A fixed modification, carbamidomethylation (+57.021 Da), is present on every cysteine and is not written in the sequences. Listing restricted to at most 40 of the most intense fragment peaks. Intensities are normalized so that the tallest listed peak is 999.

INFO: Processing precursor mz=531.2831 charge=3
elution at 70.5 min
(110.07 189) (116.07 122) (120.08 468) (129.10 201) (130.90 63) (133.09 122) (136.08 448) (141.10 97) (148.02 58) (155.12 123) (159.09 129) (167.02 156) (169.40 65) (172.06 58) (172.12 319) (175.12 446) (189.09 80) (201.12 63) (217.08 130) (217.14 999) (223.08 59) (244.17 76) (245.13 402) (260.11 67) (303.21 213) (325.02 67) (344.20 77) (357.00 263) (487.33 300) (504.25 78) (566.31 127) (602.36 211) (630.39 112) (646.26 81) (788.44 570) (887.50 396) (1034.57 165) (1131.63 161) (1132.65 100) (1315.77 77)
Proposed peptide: MLSEPFVWDALKR
Probability correct: 99%
Other possibilities: -
Formula: C74H114N18O19S
Calculated monoisotopic mass: 1590.8228 Da
Explained intensity: 61%
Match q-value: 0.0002
Annotated peaks:
* 120.08 = imm F
* 159.09 = imm W
* 175.12 = y1+
* 189.09 = SE-CO internal
* 217.08 = SE internal
* 217.14 = a2+
* 244.17 = y4++
* 245.13 = b2+
* 303.21 = y2+
* 487.33 = y4+
* 566.31 = y9++
* 602.36 = y5+
* 788.44 = y6+
* 887.50 = y7+
* 1034.57 = y8+
* 1131.63 = y9+

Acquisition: The protease here was trypsin. Precursors were fragmented using HCD; instrument: Q Exactive.